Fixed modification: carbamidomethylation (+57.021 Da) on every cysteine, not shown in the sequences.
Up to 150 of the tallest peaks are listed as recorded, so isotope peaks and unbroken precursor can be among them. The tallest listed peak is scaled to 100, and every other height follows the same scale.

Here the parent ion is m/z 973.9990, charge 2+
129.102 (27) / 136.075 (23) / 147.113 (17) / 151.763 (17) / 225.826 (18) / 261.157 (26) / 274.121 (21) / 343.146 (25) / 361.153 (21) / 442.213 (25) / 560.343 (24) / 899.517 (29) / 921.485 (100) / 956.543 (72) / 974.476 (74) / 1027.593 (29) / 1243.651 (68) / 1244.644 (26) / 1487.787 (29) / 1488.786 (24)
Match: LCSVMLDTAGPELTVVNK
P(correct): 99%
Modified residues: only the fixed ones
Molecular formula: C83H143N21O28S2
Monoisotopic mass: 1945.9853 Da
Explained intensity: 67%
Backbone bonds with an ion: 10 of 17
Neutral mass: 1945.983 Da
Peak identities:
y(9): 956.543
y(12): 1243.651
y(10): 1027.593
y(8): 899.517
y(14): 1487.787
y(1)-H2O: 129.102
y(2): 261.157
y(12)+i: 1244.644
b(4)-H2O: 442.213
b(3)-H2O: 343.146
y(14)+i: 1488.786
y(5): 560.343
b(2): 274.121
b(3): 361.153
y(1): 147.113

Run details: Source organism: Solanum lycopersicum. Stamens ground, lysed in SDT buffer, FASP tryptic digestion, nano-UPLC coupled to Q Exactive Plus orbitrap mass spectrometer. Sample details: strain: Micro-Tom; material: stamens from 10 mm floral buds. The peptides result from digestion with trypsin.